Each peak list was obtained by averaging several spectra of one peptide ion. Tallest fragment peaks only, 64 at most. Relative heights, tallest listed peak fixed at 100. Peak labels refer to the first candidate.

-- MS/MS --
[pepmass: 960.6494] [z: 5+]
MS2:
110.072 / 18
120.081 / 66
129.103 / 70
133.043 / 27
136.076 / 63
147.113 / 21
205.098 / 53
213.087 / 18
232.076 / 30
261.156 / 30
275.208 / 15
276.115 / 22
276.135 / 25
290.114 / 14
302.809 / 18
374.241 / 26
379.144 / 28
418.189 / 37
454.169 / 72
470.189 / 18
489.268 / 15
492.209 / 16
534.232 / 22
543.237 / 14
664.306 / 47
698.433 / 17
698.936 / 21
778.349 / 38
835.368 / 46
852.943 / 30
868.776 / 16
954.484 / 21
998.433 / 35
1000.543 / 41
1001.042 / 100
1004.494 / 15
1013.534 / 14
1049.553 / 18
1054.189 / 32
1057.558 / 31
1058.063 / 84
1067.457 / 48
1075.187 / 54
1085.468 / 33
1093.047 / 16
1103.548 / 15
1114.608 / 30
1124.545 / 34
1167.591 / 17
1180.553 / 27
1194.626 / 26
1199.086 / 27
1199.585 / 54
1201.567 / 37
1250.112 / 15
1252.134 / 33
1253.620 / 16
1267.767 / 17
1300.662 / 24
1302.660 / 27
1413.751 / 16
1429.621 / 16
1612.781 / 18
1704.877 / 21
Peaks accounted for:
m/z 147.11: y1+
m/z 275.21: y2+
m/z 1013.53: y8+
m/z 1300.66: y10+
m/z 1413.75: y11+
m/z 1704.88: y14+
m/z 852.94: y14++
m/z 1093.05: y18++
m/z 1199.09: y20++
m/z 1004.49: y26+++
m/z 1075.19: y28+++
m/z 454.17: b4+
m/z 276.12: b5++
m/z 664.31: b6+
m/z 778.35: b7+
m/z 835.37: b8+
m/z 418.19: b8++
m/z 998.43: b9+
m/z 1085.47: b10+
m/z 543.24: b10++
m/z 1429.62: b13+
m/z 129.10: y1-H2O+
m/z 1067.46: b10-H2O+
m/z 534.23: b10-H2O++
m/z 205.10: internal FG
m/z 213.09: internal PD
m/z 232.08: internal C(+57.02)A
m/z 379.14: internal C(+57.02)AF
m/z 470.19: internal PDAAD
m/z 110.07: immonium H
m/z 120.08: immonium F
m/z 133.04: immonium C(cam)
m/z 136.08: immonium Y
m/z 1199.59: y20++ 13C
What it could be:
1) HSDNPLNGYSIC(+57.02)AFPDAADKQTPDIGYM(+15.99)PGHLTWYFGEELKK [0.90]
Modifications: carbamidomethylation on C12 and oxidation on M28
Intensity explained: 57%
Bonds covered: 18 of 41
Order not shown by the fragments: H1-N4, I11-A13, P15-D16, A17-T22, P23-D24, I25-M28, P29-H31, T33-W34, Y35-L40

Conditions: The origin of the sample is Escherichia coli. Method used for fragmentation: HCD.